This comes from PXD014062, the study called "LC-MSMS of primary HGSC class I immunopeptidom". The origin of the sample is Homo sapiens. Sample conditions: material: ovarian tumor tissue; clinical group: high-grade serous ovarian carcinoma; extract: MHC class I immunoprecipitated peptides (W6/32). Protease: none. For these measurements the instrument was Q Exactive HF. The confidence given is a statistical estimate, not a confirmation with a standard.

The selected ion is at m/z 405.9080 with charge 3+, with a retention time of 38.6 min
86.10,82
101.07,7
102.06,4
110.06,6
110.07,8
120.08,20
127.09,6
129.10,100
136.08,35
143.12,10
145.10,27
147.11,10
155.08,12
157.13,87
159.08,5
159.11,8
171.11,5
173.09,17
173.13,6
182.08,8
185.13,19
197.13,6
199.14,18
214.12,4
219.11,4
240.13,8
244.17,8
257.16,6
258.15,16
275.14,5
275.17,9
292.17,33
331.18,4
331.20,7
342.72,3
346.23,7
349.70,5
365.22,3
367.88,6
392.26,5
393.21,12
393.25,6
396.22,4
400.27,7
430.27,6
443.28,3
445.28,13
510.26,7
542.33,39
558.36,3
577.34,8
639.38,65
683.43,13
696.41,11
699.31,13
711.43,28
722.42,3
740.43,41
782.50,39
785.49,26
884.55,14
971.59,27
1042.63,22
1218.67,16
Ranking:
* AIYKTPPGIQK [0.99]
Calculated monoisotopic mass: 1214.7023 Da
Precursor mass error: -0.1 ppm
Matched intensity: 59%
Backbone bonds with an ion: 7 of 10
From protein: BCL-6 corepressor (BCOR, Q6W2J9)
Protein's organism: Homo sapiens
Fragment annotation:
m/z 86.10: L/I immonium
m/z 101.07: Q immonium
m/z 127.09: int. PG-CO
m/z 129.10: y1-H2O
m/z 136.08: Y immonium
m/z 143.12: int. GI-CO
m/z 147.11: y1
m/z 155.08: int. PG
m/z 157.13: a2
m/z 171.11: int. GI
m/z 185.13: b2
m/z 257.16: y2-H2O
m/z 258.15: y2-NH3
m/z 275.17: y2
m/z 292.17: int. YK
m/z 365.22: int. PPGI
m/z 393.21: int. YKT
m/z 396.22: int. PGIQ
m/z 445.28: y4
m/z 542.33: y5
m/z 577.34: b5
m/z 639.38: y6
m/z 722.42: y7-H2O
m/z 740.43: y7